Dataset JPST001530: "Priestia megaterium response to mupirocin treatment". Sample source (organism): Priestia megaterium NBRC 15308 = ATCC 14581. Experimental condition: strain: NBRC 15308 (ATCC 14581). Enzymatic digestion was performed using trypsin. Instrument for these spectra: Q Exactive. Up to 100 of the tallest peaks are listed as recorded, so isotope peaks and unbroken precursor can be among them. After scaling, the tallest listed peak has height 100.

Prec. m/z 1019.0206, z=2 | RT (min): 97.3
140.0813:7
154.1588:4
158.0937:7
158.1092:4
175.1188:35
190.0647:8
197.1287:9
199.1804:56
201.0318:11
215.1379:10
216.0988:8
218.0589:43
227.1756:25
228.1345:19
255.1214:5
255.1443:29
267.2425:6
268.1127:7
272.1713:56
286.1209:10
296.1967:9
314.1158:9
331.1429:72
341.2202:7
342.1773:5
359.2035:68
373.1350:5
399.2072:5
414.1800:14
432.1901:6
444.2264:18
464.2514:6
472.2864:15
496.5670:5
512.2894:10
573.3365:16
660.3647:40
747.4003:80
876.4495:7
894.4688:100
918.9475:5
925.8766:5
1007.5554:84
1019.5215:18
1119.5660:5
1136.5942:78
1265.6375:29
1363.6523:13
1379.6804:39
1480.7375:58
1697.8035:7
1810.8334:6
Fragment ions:
ion	m/z
y8	894.4688
y9	1007.5554
y7	747.4003
y10	1136.5942
internal-INC	331.1429
y3	359.2035
y13	1480.7375
y2	272.1713
a2	199.1804
internal-NC	218.0589
y6	660.3647
y12	1379.6804
y1	175.1188
y2-NH3	255.1443
y11	1265.6375
b2	227.1756
internal-IN	228.1345
b4	444.2264
y5	573.3365
y4	472.2864
internal-LT	215.1379
internal-LT-H2O	197.1287
internal-NC-CO	190.0647
internal-TN	216.0988
y8-H2O	876.4495
b3	341.2202
y1-NH3	158.0937
internal-NCLT	432.1901
y10-NH3	1119.5660
internal-NEE	373.1350
y3-NH3	342.1773
Proposed sequence: IINCLTNEELFSSTLSPR
Probability correct: 0.99
Chemical formula: C88H145N23O30S
Theoretical neutral mass: 2036.0248 Da
Precursor error: +0.9 ppm
Explained intensity: 86%
Protein match: HAD hydrolase, IIB family protein (BG04_4363, A0A0B6AKI7)
Position in protein: 74-91
Measured neutral mass: 2036.027 Da
Residues the ladder does not order: none